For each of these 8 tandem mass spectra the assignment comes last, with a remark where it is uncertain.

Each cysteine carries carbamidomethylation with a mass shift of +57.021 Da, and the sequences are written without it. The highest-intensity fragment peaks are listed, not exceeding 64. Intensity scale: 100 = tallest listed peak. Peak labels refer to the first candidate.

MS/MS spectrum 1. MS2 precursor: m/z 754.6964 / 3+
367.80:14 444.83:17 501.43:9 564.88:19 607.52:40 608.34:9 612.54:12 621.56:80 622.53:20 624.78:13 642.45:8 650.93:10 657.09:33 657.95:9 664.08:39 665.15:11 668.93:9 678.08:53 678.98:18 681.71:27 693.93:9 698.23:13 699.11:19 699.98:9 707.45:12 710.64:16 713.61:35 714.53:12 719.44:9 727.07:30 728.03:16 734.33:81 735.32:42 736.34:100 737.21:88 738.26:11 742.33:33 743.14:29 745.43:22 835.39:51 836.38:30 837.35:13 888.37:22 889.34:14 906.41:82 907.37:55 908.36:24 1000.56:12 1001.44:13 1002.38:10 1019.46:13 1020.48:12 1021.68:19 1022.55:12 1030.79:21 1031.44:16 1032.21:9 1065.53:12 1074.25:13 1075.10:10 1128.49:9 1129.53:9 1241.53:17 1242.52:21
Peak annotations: b13++ 707.45; b14-H2O++ 727.07; b14++ 736.34; y9-H2O 888.37; y9-H2O isotope 889.34; y9 906.41; y9 isotope 907.37; y10 1019.46
Possible peptides:
1. HGESQYN[Deamidated]QKGLIGGNSSLSER (less likely, 30%)
2. HGESQYNQKGLIGGN[Deamidated]SSLSER (less likely, 20%)
3. HGESQYNQ[Deamidated]KGLIGGNSSLSER (less likely, 15%)
4. HGESQ[Deamidated]YNQKGLIGGNSSLSER (less likely, 10%)

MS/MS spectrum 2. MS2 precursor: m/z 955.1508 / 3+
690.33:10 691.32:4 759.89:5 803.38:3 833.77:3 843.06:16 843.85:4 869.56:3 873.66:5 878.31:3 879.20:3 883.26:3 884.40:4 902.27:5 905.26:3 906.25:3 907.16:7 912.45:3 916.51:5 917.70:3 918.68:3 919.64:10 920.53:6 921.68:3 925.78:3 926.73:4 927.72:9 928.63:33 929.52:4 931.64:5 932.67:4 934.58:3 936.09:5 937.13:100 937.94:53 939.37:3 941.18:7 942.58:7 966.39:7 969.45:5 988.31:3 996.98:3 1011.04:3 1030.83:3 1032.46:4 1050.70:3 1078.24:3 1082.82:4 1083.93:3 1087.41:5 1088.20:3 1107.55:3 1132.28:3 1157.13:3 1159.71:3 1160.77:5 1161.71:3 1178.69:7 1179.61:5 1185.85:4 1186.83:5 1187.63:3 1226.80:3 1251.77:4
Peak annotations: y6 690.33; y6 isotope 691.32; y7 803.38; y14++ 843.06; y8 916.51; y8 isotope 917.70; b10 1107.55; b11 1178.69; b11 isotope 1179.61
Possible peptides:
1. TQALWVTSYGAPEWLNELLSELDAR with an M+1 precursor (highly likely, 90%)
Matched intensity: 12%
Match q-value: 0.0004

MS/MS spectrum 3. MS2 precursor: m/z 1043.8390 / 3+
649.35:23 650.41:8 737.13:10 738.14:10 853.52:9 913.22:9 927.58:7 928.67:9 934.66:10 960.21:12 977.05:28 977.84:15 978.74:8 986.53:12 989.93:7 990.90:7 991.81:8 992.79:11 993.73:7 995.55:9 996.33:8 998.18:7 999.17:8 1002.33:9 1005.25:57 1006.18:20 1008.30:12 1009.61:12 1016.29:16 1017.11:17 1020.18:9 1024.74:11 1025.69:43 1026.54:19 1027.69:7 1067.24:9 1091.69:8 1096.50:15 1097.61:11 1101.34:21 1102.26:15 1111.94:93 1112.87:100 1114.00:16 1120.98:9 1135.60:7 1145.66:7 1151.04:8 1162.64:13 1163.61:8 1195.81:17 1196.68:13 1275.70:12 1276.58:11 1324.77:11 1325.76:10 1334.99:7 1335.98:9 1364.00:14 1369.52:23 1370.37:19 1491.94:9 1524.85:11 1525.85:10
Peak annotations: b5 649.35; b5 isotope 650.41; y7 853.52; b8-H2O 986.53; b9 1091.69; y9 1096.50; y9 isotope 1097.61; b10-NH3 1145.66; b10 1162.64; b10 isotope 1163.61; b21++ 1195.81; b11 1275.70; b11 isotope 1276.58; y11 1324.77; y11 isotope 1325.76; b24++ 1369.52; y13 1524.85; y13 isotope 1525.85
Possible peptides:
1. RMDFVPEESAINTLSIEVDKDTMDMLK with an M+2 precursor (more likely than not, 75%)
2. RMDFVPEESAIN[Deamidated]TLSIEVDKDTMDMLK with an M+1 precursor (less likely, 15%)

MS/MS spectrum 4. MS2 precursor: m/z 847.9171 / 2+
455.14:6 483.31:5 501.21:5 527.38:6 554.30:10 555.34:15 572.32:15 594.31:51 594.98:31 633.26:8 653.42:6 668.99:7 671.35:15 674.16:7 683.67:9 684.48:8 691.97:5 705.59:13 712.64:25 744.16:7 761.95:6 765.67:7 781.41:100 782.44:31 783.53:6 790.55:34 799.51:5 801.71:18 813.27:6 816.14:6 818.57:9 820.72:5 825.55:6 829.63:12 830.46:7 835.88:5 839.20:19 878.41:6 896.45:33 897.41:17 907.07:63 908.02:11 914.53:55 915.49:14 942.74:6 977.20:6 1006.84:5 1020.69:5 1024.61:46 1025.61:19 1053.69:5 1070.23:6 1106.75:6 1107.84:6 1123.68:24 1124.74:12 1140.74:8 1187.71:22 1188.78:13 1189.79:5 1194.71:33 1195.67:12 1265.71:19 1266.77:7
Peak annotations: b6-H2O 483.31; b6 501.21; b7-H2O 554.30; y5 or b7-NH3 555.34; b7 572.32; b8-H2O 653.42; y13++ 668.99; b8 671.35; y14++ 712.64; y15++ 761.95; y7 781.41; y7 isotope 782.44; y16++ 790.55; b9 799.51; p-H2O++ 839.20; y8-H2O 878.41; y8 896.45; y8 isotope 897.41; b10 914.53; b10 isotope 915.49; y9 1024.61; y9 isotope 1025.61; y10 1123.68; y10 isotope 1124.74; b12 1140.74; y11 1194.71; y11 isotope 1195.67; y12 1265.71; y12 isotope 1266.77
Possible peptides:
1. N[Deamidated]GVSAAAVKDPESYSAK (almost certain, 98%)
Error: +2.2 ppm
Matched intensity: 61%
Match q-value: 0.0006

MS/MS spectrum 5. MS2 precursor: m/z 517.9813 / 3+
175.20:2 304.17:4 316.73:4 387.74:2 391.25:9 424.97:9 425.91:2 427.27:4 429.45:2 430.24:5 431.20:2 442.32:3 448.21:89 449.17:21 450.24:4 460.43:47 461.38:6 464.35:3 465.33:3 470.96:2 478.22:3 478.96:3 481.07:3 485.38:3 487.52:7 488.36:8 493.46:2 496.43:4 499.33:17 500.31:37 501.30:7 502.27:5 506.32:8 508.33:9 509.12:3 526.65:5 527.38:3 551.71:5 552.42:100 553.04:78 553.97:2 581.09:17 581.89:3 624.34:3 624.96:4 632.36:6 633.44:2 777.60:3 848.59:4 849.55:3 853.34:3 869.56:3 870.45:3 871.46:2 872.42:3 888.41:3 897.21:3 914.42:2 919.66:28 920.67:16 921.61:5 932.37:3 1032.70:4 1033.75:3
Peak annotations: y1 175.20; y2 304.17; y8++ 387.74; y3 391.25; b8++ 424.97; y4-H2O 430.24; y4 448.21; y4 isotope 449.17; b9++ 460.43; y10++ 500.31; b10-H2O++ or b10-NH3++ 508.33; b11++ 552.42; b12++ 581.09; y6 632.36; y6 isotope 633.44; b7 777.60; b8 848.59; y9-H2O 869.56; b9 919.66; b9 isotope 920.67; b10 1032.70; b10 isotope 1033.75
Possible peptides:
1. VPLLQLLAALAGSER with an M+1 precursor (almost certain, 99%)
Matched intensity: 64%
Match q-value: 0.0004

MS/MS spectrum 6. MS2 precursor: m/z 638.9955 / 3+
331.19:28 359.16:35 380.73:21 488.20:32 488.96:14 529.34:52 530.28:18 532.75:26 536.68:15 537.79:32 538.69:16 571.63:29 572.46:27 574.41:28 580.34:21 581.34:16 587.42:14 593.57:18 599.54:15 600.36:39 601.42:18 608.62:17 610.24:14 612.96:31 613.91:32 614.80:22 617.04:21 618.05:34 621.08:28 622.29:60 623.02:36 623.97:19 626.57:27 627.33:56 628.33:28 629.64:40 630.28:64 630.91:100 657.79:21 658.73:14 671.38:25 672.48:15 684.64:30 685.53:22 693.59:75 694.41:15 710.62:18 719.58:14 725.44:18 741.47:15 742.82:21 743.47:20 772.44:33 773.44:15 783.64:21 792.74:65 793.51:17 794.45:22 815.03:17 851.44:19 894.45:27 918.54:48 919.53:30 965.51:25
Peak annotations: y3 331.19; y5 529.34; y5 isotope 530.28; y12++ 587.42; y6 600.36; y6 isotope 601.42; b14++ 622.29; b15++ 657.79; y7 671.38; b16++ 693.59; b9 741.47; y16++ 743.47; y8 772.44; y8 isotope 773.44; b18++ 792.74
Possible peptides:
1. SRGGAAAAVTDNATAAPTPSK with an M+1 precursor (highly likely, 90%)
Matched intensity: 28%
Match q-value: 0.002

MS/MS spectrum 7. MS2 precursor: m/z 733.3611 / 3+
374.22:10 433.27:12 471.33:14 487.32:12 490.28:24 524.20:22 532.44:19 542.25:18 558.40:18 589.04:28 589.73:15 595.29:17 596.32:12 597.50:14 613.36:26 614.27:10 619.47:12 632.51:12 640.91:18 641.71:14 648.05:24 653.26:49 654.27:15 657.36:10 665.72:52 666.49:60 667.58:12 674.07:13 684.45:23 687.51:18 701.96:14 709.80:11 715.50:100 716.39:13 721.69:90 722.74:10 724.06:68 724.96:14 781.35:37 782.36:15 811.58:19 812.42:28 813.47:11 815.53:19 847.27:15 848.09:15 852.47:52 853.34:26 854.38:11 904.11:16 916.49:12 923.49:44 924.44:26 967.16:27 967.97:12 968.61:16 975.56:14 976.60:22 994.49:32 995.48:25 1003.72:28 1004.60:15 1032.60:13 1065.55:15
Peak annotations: y3 374.22; y4 487.32; y5 558.40; y12++ 666.49; y6 687.51; y7 815.53; y8 916.49; y17++ 967.16
Possible peptides:
1. QHYN[Deamidated]SHVTNLSTQEALQAR (about even, 50%)
2. QHYNSHVTNLSTQEALQAR with an M+1 precursor (less likely, 30%)
3. QHYNSHVTN[Deamidated]LSTQEALQAR (less likely, 10%)

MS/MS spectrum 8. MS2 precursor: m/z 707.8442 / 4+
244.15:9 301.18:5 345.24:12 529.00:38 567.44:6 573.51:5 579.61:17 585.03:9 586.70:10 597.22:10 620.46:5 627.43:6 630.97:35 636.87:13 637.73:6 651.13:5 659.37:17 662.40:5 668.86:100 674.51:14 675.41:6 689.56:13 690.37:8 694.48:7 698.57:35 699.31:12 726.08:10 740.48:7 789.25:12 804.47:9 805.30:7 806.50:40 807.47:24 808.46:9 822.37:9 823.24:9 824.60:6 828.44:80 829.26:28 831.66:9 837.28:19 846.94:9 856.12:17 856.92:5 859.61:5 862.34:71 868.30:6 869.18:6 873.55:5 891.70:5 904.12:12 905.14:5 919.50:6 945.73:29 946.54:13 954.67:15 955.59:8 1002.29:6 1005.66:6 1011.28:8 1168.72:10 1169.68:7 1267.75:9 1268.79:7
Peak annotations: y2 244.15; b2 301.18; y3 345.24; b15+++ 579.61; b17+++ 636.87; y6 659.37; b18+++ 674.51; b12++ 726.08; y7 806.50; y7 isotope 807.47; b22+++ 828.44; b16++ 904.12; y8 919.50; b17++ 954.67; b18++ 1011.28
Possible peptides:
1. YHVAVTEYKDDEPTSATIFDQATPK with an M+2 precursor (highly likely, 90%)
Matched intensity: 30%
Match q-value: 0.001

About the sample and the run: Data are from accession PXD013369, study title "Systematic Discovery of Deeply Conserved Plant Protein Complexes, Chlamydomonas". Sample: Chlamydomonas reinhardtii. Proteolysis: trypsin. Fragment masses are of low resolution, good to about 0.5 m/z.